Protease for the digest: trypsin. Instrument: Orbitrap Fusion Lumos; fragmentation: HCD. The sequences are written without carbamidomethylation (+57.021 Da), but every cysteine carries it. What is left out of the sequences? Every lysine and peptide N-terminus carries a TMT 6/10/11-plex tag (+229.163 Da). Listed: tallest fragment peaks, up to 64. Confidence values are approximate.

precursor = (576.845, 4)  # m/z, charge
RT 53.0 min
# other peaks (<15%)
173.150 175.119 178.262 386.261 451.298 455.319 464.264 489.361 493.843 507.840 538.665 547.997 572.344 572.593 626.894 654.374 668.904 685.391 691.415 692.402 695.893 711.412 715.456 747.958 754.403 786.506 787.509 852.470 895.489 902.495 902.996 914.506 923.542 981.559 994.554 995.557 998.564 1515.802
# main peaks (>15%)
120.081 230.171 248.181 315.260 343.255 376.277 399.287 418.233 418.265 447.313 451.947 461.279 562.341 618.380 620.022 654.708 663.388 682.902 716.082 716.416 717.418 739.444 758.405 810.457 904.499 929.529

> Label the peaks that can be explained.
y1 +K (376.277), y2 +A (447.313), y3 +D (562.341), y4 +T (663.388), y5 +F (810.457), y6 +L (923.542), y11(2+) (754.403), y13(2+) +PK (981.559), y13(3+) (654.708), b1 +I (343.255), b3(2+) +PK (399.287), b7(2+) (626.894), b7(3+) (418.265), b8(2+) +E (691.415), b8(3+) (461.279), b9(2+) +L (747.958), b10(3+) +F (547.997), b12(2+) +TD (929.529), b12(3+) (620.022), b7-NH3(2+) (618.380), b8-NH3(2+) (682.902), b9-NH3(2+) (739.444), a1 (315.260), precursor-H2O(4+) (572.344), precursor-NH3(4+) (572.593), PK internal (455.319), immonium F (120.081), tag ion (230.171)

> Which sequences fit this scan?
IPKPSRDELFTDAK [0.99]

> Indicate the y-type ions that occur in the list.
y1, y2, y3, y4, y5, y6, y11 and y13.

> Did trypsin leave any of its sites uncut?
After R6; 1 in total.

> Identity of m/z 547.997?
Identity of m/z 547.997: b10(3+) - the first 10 residues (IPKPSRDELF), charge 3+.